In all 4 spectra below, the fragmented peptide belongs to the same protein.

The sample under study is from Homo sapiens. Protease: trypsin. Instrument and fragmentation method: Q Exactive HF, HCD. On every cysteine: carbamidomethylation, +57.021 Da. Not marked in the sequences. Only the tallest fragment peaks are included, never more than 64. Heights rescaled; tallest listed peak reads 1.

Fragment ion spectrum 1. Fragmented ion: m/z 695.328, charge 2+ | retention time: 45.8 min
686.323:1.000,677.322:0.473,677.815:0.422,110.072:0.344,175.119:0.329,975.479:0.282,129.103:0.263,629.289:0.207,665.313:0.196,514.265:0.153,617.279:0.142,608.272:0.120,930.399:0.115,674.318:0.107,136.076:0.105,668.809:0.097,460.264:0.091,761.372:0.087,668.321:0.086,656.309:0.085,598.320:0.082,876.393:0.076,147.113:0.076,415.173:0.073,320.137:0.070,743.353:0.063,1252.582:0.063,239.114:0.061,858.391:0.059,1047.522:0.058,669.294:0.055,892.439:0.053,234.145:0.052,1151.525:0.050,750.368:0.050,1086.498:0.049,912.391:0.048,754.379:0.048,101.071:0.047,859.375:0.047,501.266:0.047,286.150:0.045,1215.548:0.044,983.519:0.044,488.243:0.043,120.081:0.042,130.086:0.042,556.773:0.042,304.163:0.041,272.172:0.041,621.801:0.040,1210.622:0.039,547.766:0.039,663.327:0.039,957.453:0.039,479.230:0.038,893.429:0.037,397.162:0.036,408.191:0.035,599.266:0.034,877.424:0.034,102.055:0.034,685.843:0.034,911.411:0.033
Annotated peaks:
y1 175.119
y2 304.163
y3 460.264
y5 761.372
y6 876.393
b2 286.150
b4 514.265
b5 629.289
b6^2+ 408.191
b7 930.399
b8 1086.498
b9 1215.548
b9^2+ 608.272
y5-H2O 743.353
y6-H2O 858.391
y6-NH3 859.375
y9-H2O^2+ 621.801
b7-H2O 912.391
b9-H2O^2+ 599.266
a1 102.055
prec-H2O^2+ 686.323
Potential peptides:
#1 ERLDDWDRER | confident

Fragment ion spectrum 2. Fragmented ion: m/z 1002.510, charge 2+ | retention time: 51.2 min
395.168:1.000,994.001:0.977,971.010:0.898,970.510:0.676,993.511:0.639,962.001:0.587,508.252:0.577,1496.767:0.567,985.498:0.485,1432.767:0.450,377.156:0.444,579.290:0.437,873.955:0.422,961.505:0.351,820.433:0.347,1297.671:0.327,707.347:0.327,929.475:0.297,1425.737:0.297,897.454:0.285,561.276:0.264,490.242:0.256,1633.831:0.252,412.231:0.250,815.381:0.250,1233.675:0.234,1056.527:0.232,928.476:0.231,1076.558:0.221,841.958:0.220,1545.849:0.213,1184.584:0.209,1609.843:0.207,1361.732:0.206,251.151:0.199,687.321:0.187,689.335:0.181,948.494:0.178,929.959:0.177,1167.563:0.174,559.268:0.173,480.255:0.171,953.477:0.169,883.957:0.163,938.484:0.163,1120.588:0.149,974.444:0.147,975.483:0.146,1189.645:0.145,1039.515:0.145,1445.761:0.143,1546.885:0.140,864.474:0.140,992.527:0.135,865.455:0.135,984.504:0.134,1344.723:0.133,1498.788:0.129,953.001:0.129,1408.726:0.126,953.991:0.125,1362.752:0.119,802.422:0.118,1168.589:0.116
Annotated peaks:
y3 412.231
y4 559.268
y5 687.321
y6 815.381
y7 928.476
y8 1056.527
y9 1184.584
y10 1297.671
y11 1425.737
y12 1496.767
y13 1609.843
y14^2+ 873.955
b3 395.168
b4 508.252
b5 579.290
b6 707.347
b7 820.433
b8 948.494
b9 1076.558
b10 1189.645
b12 1445.761
y7-CH4SO 864.474
y8-CH4SO 992.527
y8-NH3 1039.515
y9-CH4SO 1120.588
y9-NH3 1167.563
y10-CH4SO 1233.675
y11-CH4SO 1361.732
y12-CH4SO 1432.767
y13-CH4SO 1545.849
y14-CH4SO^2+ 841.958
y14-NH3^2+ 865.455
y15-NH3^2+ 929.475
b3-H2O 377.156
b4-H2O 490.242
b5-H2O 561.276
b6-H2O 689.335
b7-H2O 802.422
a4 480.255
prec-CH4SO^2+ 970.510
prec-H2O^2+ 993.511
prec-NH3^2+ 994.001
int. HL 251.151
prec-CH4SO^2+ 13C 971.010
Potential peptides:
#1 EQHLAQLQQLQQM(+15.99)HQK | confident

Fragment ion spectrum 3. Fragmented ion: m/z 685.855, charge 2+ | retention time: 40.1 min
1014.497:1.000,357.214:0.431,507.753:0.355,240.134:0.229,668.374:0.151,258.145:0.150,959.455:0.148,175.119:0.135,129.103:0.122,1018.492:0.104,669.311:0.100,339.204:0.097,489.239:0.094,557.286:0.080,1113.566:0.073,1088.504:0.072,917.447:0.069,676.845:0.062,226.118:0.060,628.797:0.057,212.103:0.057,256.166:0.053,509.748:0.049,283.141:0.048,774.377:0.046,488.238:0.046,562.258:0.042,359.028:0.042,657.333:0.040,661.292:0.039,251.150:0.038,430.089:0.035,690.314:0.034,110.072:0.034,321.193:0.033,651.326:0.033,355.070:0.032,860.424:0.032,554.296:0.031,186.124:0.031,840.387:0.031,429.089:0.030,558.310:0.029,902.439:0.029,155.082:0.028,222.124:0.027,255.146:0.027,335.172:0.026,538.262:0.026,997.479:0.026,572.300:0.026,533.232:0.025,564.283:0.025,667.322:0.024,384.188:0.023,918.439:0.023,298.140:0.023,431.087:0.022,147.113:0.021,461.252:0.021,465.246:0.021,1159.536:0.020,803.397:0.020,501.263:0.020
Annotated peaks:
y1 175.119
y5 562.258
y6 690.314
y7 803.397
y8 860.424
y9 917.447
y10 1014.497
y10^2+ 507.753
y11 1113.566
y11^2+ 557.286
b2 258.145
b3 357.214
y10-NH3 997.479
b2-H2O 240.134
b3-H2O 339.204
prec-H2O^2+ 676.845
int. PG 155.082
int. PGG 212.103
Potential peptides:
#1 EKVPGGLQGSQDR | confident

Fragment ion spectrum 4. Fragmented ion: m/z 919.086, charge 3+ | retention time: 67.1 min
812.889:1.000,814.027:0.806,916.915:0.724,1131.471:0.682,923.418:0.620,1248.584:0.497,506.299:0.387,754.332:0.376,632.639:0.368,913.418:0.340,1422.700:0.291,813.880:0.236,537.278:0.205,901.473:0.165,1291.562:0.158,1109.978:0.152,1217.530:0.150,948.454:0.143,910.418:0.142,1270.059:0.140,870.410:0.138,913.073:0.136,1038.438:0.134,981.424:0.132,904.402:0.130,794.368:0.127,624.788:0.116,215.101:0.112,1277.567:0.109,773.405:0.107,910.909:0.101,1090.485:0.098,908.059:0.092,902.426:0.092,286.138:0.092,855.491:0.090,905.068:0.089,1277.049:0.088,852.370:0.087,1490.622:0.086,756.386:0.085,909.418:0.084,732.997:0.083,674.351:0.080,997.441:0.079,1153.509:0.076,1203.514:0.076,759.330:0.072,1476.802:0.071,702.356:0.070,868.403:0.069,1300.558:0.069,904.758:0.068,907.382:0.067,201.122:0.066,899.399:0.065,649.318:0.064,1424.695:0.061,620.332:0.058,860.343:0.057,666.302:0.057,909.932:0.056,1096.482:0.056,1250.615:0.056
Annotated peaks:
y4 537.278
y6 794.368
y7 923.418
y8 1038.438
y10 1248.584
y10^2+ 624.788
y13^2+ 812.889
y14^2+ 870.410
y15^2+ 948.454
b2 201.122
b7 860.343
b9 1131.471
b12^2+ 754.332
b15^2+ 916.915
b16^2+ 981.424
b18^2+ 1109.978
b19^2+ 1153.509
b20^2+ 1217.530
y16-NH3^2+ 997.441
y17-NH3^2+ 1090.485
b12-NH3 1490.622
prec-H2O^3+ 913.073
prec-NH3^3+ 913.418
Potential peptides:
#1 SLDNEWDRDYGRPLDEQESQFR | confident

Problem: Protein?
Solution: YLP motif-containing protein 1 (YLPM1, P49750).